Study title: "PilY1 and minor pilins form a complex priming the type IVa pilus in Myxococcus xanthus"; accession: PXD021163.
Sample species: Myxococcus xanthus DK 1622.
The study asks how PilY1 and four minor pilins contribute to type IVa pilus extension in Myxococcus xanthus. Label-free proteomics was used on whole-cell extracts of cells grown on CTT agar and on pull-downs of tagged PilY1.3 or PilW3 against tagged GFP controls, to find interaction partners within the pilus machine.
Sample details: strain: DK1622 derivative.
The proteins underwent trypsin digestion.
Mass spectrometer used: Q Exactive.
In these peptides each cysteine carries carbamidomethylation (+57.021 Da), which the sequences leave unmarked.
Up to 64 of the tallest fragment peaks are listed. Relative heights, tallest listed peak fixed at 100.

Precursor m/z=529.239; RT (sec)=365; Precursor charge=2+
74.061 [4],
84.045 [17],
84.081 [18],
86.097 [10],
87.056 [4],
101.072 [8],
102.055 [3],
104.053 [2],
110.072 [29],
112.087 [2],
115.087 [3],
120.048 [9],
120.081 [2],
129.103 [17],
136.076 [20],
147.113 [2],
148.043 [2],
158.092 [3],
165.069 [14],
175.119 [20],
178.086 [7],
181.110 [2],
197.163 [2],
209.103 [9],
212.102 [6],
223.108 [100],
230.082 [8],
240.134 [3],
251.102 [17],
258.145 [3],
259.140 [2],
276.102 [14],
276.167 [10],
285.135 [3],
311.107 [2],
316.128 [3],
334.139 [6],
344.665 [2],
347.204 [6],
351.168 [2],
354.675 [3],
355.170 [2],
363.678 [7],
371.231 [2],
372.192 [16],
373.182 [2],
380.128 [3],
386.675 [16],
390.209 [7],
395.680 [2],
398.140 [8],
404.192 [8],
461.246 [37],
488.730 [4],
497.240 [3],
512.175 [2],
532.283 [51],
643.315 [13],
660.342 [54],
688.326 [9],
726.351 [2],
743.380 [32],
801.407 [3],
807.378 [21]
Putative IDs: {"SYM[Oxidation]QAANTR": "99%"}
Modified residues: oxidation on M3
Matched intensity: 69%
Bond coverage: 7 of 8
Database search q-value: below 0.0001
Protein match: SGNH/GDSL hydrolase family protein (MXAN_0133, Q1DG08)
Protein's organism: Myxococcus xanthus
Stretches of unproven order: S1-Y2
Peak labels: a2 at 223.108 | y6 at 660.342 | y5 at 532.283 | y4 at 461.246 | y7-CH4SO at 743.380 | y7 at 807.378 | imm(Y) at 136.076 | y1 at 175.119 | b2 at 251.102 | imm(Q-NH3) at 84.045 | y7-CH4SO 2+ at 372.192 | int(M[Oxidation]Q) at 276.102 | y6-NH3 at 643.315 | y2 at 276.167 | imm(Q) at 101.072 | b3 at 398.140 | y7 2+ at 404.192 | y3 at 390.209 | b3-CH4SO at 334.139 | imm(N) at 87.056 | imm(T) at 74.061 | parent-CH4SO 2+ at 497.240 | y1-NH3 at 158.092 | b3-H2O at 380.128 | y7-NH3 2+ at 395.680 | y2-NH3 at 259.140 | y3-NH3 at 373.182 | int(YM[Oxidation]) at 311.107 | imm(R-NH3) at 112.087 | imm(M) at 104.053